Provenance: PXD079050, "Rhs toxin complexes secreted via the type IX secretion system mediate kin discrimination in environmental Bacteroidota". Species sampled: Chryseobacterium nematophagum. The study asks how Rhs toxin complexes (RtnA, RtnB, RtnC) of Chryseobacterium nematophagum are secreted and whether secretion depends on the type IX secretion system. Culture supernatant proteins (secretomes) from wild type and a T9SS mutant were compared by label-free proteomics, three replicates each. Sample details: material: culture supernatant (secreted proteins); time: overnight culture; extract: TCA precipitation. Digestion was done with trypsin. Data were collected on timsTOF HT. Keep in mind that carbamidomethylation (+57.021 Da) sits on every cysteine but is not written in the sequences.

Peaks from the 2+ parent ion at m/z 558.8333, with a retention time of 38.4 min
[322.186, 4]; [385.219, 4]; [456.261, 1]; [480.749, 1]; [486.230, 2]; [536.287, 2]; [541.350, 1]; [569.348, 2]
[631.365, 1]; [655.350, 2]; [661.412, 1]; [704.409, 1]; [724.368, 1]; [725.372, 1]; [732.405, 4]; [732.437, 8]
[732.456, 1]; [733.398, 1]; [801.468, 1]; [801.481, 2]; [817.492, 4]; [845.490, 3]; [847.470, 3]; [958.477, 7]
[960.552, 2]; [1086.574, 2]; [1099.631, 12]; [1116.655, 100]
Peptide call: NVGKGLLYPR (probable)
Modifications: none
Calculated mass: 1115.6451 Da
Precursor mass error: +6.2 ppm
Matched intensity: 64%
Cleavages seen: 3 of 9
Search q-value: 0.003
Observed mass: 1115.652 Da
Residues the ladder does not order: N1-G5, L7-Y8, P9-R10
Marked peaks:
661.412  y5
456.261  b5
569.348  b6
845.490  b8
817.492  a8
1116.655  precursor